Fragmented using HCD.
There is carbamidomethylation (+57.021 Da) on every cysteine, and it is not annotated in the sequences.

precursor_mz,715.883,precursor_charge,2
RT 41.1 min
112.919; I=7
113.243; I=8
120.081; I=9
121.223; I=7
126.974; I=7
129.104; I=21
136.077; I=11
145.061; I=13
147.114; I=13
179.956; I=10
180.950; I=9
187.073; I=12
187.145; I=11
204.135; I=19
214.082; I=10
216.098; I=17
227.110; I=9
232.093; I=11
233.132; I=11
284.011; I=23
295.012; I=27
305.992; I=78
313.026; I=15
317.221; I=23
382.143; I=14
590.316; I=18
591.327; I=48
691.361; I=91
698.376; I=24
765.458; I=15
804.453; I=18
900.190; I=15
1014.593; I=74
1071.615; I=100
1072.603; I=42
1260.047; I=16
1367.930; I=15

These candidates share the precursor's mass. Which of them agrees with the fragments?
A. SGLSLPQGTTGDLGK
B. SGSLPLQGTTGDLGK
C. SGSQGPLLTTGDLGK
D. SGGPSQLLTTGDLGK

C
A count of matched b and y ions gives 6 for A, 7 for B, 10 for C and 7 for D.

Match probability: 0.99
Peak labels: 1071.615 [y11], 691.361 [y7], 1014.593 [y10], 591.327 [y12-H2O++], 317.221 [y3], 129.104 [y1-H2O], 204.135 [y2], 804.453 [y8], 590.316 [y6], 216.098 [int. SQ], 145.061 [b2], 147.114 [y1], 232.093 [b3], 214.082 [b3-H2O]